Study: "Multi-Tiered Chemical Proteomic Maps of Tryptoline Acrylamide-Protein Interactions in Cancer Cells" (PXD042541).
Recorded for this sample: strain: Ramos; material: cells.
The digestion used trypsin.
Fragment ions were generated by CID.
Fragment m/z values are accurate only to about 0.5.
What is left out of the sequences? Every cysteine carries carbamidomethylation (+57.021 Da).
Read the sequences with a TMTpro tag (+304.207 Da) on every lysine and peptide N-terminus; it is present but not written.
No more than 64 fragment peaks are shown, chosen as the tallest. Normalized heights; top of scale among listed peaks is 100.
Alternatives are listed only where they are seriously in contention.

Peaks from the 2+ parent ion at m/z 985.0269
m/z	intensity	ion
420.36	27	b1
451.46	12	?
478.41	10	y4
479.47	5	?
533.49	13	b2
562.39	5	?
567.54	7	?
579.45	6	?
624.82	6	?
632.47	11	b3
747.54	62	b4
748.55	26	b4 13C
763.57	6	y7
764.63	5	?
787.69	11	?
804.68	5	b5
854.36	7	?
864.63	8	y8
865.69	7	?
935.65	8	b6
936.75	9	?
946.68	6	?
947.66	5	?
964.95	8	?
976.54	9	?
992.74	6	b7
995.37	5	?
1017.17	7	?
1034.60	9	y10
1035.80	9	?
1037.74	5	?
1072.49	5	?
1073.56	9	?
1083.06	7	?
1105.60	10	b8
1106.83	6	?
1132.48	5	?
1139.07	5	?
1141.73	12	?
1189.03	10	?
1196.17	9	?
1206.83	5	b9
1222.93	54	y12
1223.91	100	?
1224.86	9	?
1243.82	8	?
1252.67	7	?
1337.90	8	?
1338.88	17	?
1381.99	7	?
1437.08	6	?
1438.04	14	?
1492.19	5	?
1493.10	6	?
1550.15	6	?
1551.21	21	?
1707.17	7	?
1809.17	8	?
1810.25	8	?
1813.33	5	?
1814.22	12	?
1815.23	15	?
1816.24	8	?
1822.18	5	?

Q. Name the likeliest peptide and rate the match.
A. DIVDGMGITGVEGVFR (secure, 99%)

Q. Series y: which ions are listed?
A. y4, y7, y8, y10 and y12.

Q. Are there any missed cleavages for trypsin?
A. No missed sites.

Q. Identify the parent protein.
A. Serine-protein kinase ATM (ATM, Q13315), residues 2913 to 2928.

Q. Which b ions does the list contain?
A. b1, b2, b3, b4, b5, b6, b7, b8 and b9.